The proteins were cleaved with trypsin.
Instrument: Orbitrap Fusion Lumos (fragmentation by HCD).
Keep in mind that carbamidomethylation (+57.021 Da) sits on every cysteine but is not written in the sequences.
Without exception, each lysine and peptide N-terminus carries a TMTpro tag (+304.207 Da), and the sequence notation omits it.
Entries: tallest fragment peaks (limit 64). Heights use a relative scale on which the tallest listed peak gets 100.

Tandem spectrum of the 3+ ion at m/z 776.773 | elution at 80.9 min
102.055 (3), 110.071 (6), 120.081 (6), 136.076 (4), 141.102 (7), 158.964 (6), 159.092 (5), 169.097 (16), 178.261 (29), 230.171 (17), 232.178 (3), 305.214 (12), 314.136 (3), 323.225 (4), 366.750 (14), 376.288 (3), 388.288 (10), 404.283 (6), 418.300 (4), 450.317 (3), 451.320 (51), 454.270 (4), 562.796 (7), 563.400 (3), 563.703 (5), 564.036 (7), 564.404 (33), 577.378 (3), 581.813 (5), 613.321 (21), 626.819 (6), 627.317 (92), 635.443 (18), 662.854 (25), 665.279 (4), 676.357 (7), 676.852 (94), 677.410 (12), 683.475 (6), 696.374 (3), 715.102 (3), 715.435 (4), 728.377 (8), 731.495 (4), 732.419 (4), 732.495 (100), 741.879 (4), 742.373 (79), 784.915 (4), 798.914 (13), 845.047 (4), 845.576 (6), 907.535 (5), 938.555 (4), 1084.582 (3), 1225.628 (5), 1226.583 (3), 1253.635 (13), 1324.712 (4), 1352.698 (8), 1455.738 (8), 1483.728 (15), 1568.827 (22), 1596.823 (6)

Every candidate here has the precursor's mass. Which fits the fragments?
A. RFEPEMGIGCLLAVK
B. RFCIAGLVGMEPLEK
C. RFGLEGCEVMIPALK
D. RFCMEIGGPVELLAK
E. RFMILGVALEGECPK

C
The b and y ion matches total 1 for A, 1 for B, 17 for C, 5 for D and 1 for E.

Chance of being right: 99%
Ions assigned:
- 102.055: imm E
- 120.081: imm F
- 141.102: int PA-CO
- 169.097: int PA
- 305.214: whole tag
- 366.750: y4(2+)
- 451.320: y1
- 454.270: b5(2+)
- 562.796: b7(2+)
- 564.404: y2
- 627.317: b8(2+)
- 635.443: y3
- 676.852: b9(2+)
- 732.495: y4
- 742.373: b10(2+)
- 798.914: b11(2+)
- 845.576: y5
- 907.535: b5
- 1225.628: a8
- 1253.635: b8
- 1352.698: b9
- 1455.738: a10
- 1483.728: b10
- 1568.827: a11
- 1596.823: b11